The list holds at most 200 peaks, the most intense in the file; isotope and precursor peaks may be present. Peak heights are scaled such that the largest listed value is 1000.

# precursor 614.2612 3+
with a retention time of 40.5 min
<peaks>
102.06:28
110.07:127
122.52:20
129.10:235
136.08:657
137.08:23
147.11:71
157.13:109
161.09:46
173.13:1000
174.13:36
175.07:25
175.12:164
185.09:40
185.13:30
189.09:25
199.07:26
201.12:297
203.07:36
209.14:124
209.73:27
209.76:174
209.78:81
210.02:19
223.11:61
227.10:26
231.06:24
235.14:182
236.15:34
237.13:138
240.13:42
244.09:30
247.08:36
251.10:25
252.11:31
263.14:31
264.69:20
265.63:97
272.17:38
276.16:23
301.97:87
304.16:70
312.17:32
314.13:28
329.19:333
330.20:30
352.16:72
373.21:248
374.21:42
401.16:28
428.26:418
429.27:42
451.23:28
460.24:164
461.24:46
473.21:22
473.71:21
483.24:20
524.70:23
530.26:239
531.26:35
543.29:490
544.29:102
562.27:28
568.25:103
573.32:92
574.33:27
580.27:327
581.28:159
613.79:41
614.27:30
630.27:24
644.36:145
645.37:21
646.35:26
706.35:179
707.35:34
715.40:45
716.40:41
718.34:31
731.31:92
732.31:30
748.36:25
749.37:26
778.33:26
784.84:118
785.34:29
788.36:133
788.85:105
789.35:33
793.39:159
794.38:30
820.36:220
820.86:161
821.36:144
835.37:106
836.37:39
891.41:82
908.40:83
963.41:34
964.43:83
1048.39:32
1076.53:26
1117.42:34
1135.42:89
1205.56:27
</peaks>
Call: TSNHQYSDDSYDVGPR
Confidence: 99%
Alternatives: n/a
PTMs: none
Formula: C76H109N23O31
Error: -2.3 ppm
Intensity explained: 34%
Bonds covered: 11 of 15
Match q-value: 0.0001
Observed mass: 1839.762 Da
Order not fixed by the main ion series: T1-S2, N3-Q5, S7-D8
Interpreted peaks:
- 175.12: y1
- 272.17: y2
- 329.19: y3
- 428.26: y4
- 543.29: y5
- 706.35: y6
- 793.39: y7
- 908.40: y8
- 189.09: b2
- 568.25: b5
- 731.31: b6
- 1048.39: b9
- 524.70: b9^2
- 1135.42: b10
- 312.17: y3-NH3
- 263.14: y5-H2O^2
- 401.16: b7-NH3^2
- 1117.42: b10-H2O
- 161.09: a2
- 110.07: Imm-H
- 136.08: Imm-Y
- 137.08: Imm-Y isotope
- 330.20: y3 isotope
- 429.27: y4 isotope
- 544.29: y5 isotope
- 707.35: y6 isotope
- 732.31: b6 isotope
Looks chimeric with: HVVDEPANEEKPSESSAALSPEK [z=4] - y1 147.11, b2 237.13, y2 276.16, y3 373.21, b4 451.23, y4 460.24, y5 573.32, b5 580.27, y6 644.36, y7 715.40

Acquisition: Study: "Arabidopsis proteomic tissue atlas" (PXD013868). Material from Arabidopsis thaliana was analysed. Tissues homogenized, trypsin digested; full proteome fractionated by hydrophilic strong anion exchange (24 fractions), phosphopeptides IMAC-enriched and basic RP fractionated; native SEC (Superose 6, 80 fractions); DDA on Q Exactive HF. Conditions of this sample: strain: Columbia-0; genotype: wild type. The proteins had been digested by trypsin. Mass spectrometer: Q Exactive HF. Fragmentation method: HCD.